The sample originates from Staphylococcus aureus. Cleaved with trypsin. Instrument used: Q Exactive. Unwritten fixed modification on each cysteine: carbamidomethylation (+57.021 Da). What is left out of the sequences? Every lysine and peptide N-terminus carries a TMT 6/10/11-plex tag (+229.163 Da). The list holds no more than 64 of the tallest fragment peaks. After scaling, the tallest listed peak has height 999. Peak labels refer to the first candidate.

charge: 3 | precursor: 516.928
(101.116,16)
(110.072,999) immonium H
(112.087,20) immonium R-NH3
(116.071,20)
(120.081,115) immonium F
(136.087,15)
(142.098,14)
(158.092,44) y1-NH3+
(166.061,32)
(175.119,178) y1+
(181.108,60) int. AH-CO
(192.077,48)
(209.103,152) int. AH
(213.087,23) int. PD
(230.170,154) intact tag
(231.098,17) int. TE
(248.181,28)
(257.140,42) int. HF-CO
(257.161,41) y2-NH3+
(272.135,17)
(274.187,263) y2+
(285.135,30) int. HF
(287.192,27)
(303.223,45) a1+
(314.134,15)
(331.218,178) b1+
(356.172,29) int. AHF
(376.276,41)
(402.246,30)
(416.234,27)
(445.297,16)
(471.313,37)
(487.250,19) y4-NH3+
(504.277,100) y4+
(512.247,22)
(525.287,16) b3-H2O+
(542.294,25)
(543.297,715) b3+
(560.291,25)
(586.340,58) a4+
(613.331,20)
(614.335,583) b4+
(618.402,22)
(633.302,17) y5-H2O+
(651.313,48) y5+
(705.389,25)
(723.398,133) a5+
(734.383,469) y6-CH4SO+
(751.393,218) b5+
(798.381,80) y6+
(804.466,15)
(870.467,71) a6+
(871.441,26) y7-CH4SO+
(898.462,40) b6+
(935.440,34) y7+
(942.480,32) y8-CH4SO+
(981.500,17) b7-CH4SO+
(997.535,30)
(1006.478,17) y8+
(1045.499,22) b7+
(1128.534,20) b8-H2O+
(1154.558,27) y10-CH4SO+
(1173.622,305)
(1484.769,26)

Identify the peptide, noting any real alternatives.
1) TPDAHFM[+15.9949]TEVR, 99%

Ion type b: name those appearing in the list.
b1, b3, b4, b5, b6 and b7.

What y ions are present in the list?
y1, y2, y4, y5, y6, y7 and y8.

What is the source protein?
nitrate reductase (quinone) (narG, A0A380DRZ8), residues 292 to 302 (other genes whose proteins hold it: 16).

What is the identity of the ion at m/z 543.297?
m/z 543.297 is due to b3+, that is, the first 3 residues (TPD), charge 1+.